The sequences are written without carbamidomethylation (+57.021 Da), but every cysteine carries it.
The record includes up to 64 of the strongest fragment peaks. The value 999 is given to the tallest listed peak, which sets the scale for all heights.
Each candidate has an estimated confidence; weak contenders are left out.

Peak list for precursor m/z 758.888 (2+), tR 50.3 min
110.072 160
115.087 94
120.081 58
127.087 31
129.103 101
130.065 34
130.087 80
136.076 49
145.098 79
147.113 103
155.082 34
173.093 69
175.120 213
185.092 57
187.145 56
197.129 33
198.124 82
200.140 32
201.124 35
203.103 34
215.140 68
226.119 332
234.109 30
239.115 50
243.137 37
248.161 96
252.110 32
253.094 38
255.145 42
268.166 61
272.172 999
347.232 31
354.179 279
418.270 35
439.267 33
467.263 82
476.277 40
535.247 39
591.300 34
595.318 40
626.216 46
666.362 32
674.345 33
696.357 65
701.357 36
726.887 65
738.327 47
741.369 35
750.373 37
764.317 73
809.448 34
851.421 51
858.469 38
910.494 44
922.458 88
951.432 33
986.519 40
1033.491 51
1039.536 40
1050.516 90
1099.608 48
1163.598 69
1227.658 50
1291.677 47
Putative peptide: PQQIQALM[Oxidation]DEVTK
Match confidence: 99%
Competing matches: none in contention
Modified residues: oxidation on M8
Chemical formula: C64H109N17O23S
Share of listed intensity explained: 40%
Backbone bonds with an ion: 10 of 12
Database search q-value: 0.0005
Protein: Methionine--tRNA ligase, cytoplasmic (MARS1, P56192)
Residues: 839-851
Observed mass: 1515.761 Da
Residues whose order the peaks leave open: P1-Q2, L7-M8
Fragment assignments: [(226.119, "b2"), (354.179, "b3"), (147.113, "y1"), (129.103, "y1-H2O"), (248.161, "y2"), (1050.516, "y9"), (922.458, "y8"), (198.124, "a2"), (467.263, "b4"), (130.087, "y1-NH3"), (1163.598, "y10"), (726.887, "prec-CH4SO++"), (1033.491, "y9-NH3"), (851.421, "y7"), (1227.658, "y11-CH4SO"), (1099.608, "y10-CH4SO"), (595.318, "b5"), (986.519, "y9-CH4SO"), (476.277, "y4"), (750.373, "prec-NH3++"), (701.357, "y12-H2O++"), (591.300, "y5"), (439.267, "a4"), (666.362, "b6"), (347.232, "y3")]

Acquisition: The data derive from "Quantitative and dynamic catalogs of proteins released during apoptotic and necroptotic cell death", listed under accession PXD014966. Sample: Homo sapiens. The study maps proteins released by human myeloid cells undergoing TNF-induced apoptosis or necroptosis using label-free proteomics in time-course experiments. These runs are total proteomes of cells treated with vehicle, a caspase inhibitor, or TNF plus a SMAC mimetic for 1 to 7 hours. Conditions of this sample: time: 1 h; method: label-free. Proteolysis was carried out with trypsin. Fragmentation = HCD.